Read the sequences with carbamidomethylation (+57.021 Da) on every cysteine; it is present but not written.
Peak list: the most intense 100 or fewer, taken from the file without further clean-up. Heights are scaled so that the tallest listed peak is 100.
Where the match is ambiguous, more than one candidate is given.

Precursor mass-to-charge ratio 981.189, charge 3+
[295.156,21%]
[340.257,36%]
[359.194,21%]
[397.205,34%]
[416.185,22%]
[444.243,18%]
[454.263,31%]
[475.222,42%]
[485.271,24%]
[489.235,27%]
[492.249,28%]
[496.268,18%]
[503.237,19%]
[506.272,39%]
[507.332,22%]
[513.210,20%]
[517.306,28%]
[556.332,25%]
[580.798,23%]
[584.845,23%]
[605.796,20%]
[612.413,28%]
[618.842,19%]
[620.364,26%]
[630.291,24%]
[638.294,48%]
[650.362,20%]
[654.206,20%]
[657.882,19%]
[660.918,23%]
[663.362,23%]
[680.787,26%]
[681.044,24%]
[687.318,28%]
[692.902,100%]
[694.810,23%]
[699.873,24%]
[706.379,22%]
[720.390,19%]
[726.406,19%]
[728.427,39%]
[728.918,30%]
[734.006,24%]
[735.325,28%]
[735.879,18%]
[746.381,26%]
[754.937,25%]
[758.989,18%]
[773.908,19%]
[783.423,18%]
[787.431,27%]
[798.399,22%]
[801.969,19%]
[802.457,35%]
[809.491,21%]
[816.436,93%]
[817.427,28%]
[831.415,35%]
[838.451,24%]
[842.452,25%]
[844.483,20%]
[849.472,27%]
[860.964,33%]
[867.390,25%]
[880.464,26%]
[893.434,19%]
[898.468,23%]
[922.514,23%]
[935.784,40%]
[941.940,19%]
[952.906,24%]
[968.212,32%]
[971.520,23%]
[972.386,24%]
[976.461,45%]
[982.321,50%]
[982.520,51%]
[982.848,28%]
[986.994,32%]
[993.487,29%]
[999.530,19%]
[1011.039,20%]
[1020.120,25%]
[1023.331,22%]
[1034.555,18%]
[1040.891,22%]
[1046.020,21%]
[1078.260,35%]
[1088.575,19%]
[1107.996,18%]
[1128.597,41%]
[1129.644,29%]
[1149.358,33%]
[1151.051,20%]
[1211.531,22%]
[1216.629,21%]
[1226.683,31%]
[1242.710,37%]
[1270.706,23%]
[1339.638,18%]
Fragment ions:
mz,ion
816.436,y8
976.461,y9
1339.638,y12
340.257,b3
1129.644,b10
Suggested sequence: ILIFGLLEETALAAFLSYCPGM(+15.99)GVALR (prob. 0.55)
Measured neutral mass: 2940.545 Da

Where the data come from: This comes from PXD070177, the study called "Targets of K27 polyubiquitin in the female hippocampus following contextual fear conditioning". Material from Rattus norvegicus was analysed. Protease for the digest: trypsin. Data acquired on Bruker Daltonics timsTOF series.